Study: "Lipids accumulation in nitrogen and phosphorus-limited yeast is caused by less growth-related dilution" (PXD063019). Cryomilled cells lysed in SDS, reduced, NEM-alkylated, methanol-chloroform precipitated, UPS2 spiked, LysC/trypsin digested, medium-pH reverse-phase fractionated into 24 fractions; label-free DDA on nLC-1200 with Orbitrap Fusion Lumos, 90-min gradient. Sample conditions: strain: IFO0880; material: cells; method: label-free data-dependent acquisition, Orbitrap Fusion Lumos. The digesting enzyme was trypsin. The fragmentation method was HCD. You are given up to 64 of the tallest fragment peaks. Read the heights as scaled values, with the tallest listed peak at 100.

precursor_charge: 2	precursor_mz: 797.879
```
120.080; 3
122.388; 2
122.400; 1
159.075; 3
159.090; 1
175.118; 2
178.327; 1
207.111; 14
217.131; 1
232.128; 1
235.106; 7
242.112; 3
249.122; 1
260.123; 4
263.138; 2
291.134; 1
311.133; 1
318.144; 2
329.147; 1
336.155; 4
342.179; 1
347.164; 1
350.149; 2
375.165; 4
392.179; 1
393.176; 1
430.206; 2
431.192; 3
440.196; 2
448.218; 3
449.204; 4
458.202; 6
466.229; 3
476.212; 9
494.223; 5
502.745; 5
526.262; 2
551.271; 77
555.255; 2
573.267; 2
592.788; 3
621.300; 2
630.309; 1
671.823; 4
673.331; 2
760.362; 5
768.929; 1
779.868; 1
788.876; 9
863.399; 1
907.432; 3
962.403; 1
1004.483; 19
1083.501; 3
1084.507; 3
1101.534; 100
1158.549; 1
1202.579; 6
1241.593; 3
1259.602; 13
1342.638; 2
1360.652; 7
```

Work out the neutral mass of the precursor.
A neutral mass of 1593.743 Da follows from (m/z − 1.00728) × 2.

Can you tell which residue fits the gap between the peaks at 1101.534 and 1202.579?
The gap comes to 101.045. The residue that fits is threonine (T), residue mass 101.048.

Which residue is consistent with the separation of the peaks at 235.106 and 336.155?
Gap: 101.049 | Match: threonine (T) | Residue mass: 101.048

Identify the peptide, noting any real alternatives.
1. SFTGTPPFSFTYSR	99%

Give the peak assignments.
175.12 is y1 +R, 526.26 is y4 +TYS, 673.33 is y5 +F, 760.36 is y6 +S, 907.43 is y7 +F, 1004.48 is y8 +P, 502.75 is y8²⁺, 1101.53 is y9 +P, 551.27 is y9²⁺, 1202.58 is y10 +T, 1259.60 is y11 +G, 630.31 is y11²⁺, 1360.65 is y12 +T, 235.11 is b2 +SF, 336.16 is b3 +T, 393.18 is b4 +G, 494.22 is b5 +T, 1084.51 is y9-NH3, 592.79 is y10-H2O²⁺, 1241.59 is y11-H2O, 621.30 is y11-H2O²⁺, 1342.64 is y12-H2O, 671.82 is y12-H2O²⁺, 318.14 is b3-H2O, 375.17 is b4-H2O, 476.21 is b5-H2O, 573.27 is b6-H2O, 207.11 is a2, 466.23 is a5, 788.88 is precursor-H2O²⁺, 159.08 is internal TG, 242.11 is internal TGT-H2O, 249.12 is internal FT, 260.12 is internal TGT, 342.18 is internal PPF, 120.08 is Imm-F

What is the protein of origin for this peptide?
Nucleoporin Pom152 (Rt10032_c02g0771, A0A511KBG3, Rhodotorula toruloides), residues 1260 to 1273 (not unique: other genes encoding it, 2).

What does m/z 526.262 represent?
m/z 526.262, ion y4, the last 4 residues (TYSR), charge 1+.

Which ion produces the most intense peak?
Ion: y9. m/z: 1101.534. Corresponds to the last 9 residues (PPFSFTYSR), charge 1+.

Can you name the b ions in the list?
b2, b3, b4 and b5.